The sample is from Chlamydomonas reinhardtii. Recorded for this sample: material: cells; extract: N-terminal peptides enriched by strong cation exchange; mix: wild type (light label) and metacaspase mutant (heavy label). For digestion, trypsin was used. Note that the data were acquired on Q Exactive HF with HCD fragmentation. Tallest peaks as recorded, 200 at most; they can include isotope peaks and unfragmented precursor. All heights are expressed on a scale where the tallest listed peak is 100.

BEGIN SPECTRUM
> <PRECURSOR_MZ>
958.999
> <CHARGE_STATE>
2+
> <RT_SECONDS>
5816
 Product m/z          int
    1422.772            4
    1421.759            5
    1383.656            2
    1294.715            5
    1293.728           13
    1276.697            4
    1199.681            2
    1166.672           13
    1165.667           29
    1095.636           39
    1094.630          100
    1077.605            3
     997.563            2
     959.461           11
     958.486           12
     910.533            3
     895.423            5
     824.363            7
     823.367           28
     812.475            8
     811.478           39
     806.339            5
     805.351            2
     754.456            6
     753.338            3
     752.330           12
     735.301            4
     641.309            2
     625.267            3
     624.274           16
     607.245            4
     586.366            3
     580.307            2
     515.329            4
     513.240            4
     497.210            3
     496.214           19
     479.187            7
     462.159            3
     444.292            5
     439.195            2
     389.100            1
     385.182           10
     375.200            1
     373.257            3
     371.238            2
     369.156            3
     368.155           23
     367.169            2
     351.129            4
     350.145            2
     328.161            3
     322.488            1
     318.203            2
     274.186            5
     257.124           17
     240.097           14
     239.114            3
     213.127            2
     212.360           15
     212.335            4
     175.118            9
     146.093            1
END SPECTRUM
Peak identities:
- 175.118: y1
- 274.186: y2
- 373.257: y3
- 444.292: y4
- 515.329: y5
- 586.366: y6
- 754.456: y8
- 811.478: y9
- 1094.630: y12
- 1165.667: y13
- 1293.728: y14
- 240.097: b2
- 368.155: b3
- 496.214: b4
- 624.274: b5
- 752.330: b6
- 823.367: b7
- 1077.605: y12-NH3
- 1276.697: y14-NH3
- 350.145: b3-H2O
- 351.129: b3-NH3
- 479.187: b4-NH3
- 607.245: b5-NH3
- 735.301: b6-NH3
- 805.351: b7-H2O
- 806.339: b7-NH3
- 257.124: int(QQ)
- 328.161: int(QQA)
- 385.182: int(QQQ)
- 513.240: int(QQQQ)
- 369.156: b3 iso1
- 753.338: b6 iso1
- 812.475: y9 iso1
- 824.363: b7 iso1
- 1095.636: y12 iso1
- 1166.672: y13 iso1
Match: (-17.03)-QQQQQQAPSVGPAAAAVVR
Match confidence: 0.99
PTMs: cyclisation to pyroglutamate on the N-terminus
Calculated monoisotopic mass: 1915.9864 Da
Intensity explained: 82%
Backbone bonds with an ion: 14 of 18
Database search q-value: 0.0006
Neutral mass: 1915.983 Da
Residues the ladder does not order: Q1-Q2, P8-V10, P12-A13